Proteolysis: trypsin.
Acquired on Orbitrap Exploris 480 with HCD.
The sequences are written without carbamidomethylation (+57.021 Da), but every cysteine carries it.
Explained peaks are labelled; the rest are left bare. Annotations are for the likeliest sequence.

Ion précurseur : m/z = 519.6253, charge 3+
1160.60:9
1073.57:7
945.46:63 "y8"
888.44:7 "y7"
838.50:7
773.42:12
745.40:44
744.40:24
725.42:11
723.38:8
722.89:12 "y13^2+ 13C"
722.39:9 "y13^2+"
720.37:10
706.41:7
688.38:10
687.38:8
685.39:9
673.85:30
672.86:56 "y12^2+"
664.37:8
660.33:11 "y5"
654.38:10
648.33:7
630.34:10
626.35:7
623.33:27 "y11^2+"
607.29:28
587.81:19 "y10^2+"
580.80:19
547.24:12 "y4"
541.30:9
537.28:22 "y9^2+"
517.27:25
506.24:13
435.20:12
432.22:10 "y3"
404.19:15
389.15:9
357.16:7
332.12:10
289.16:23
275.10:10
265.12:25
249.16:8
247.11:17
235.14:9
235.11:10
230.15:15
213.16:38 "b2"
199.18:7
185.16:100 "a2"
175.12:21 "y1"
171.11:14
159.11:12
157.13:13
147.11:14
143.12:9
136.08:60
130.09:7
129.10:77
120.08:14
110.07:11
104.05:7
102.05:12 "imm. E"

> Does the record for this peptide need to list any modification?
No, nothing to report.

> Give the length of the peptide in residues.
14 residues long.

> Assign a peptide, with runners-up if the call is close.
#1 LVVATKGDLLDQER [99%]
Probably mixed in: ALPKDTVILTAGCAK, charge 3, m/z 519.96; its peaks: 147.11 (y1), 435.20 (y4), 506.24 (y5), 607.29 (y6), 626.35 (b6), 720.37 (y7), 725.42 (b7), 838.50 (b8)